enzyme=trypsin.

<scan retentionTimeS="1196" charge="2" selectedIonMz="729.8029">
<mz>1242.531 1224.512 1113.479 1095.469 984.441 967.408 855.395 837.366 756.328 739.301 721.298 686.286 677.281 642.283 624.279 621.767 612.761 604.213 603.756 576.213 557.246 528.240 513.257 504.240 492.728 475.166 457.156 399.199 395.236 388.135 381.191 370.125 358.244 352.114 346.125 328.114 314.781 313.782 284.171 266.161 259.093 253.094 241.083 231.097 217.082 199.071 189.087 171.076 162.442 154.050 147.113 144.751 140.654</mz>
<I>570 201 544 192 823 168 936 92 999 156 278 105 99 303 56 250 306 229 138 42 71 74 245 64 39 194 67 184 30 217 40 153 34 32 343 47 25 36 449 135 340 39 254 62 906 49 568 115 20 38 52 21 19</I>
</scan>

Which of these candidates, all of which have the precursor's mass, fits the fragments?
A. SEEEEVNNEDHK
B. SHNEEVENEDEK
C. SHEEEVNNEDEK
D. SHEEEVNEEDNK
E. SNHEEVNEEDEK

A; SEEEEVNNEDHK.

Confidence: secure
Peak annotations: y1 +K at 147.113; y2 +H at 284.171; y3 +D at 399.199; y4 +E at 528.240; y5 +N at 642.283; y6 +N at 756.328; y7 +V at 855.395; y8 +E at 984.441; y8++ at 492.728; y9 +E at 1113.479; y9++ at 557.246; y10 +E at 1242.531; y10++ at 621.767; y11++ +E at 686.286; b2 +SE at 217.082; b3 +E at 346.125; b4 +E at 475.166; b5 +E at 604.213; y2-H2O at 266.161; y3-H2O at 381.191; y5-H2O at 624.279; y6-NH3 at 739.301; y8-NH3 at 967.408; y9-H2O at 1095.469; y10-H2O at 1224.512; y10-H2O++ at 612.761; y11-H2O++ at 677.281; b2-H2O at 199.071; b3-H2O at 328.114; b4-H2O at 457.156; a2 at 189.087; a5 at 576.213; precursor-NH3++ at 721.298; internal EE-CO at 231.097; internal EE-H2O at 241.083; internal DH at 253.094; internal EE at 259.093; internal EEE-H2O at 370.125; internal EEE at 388.135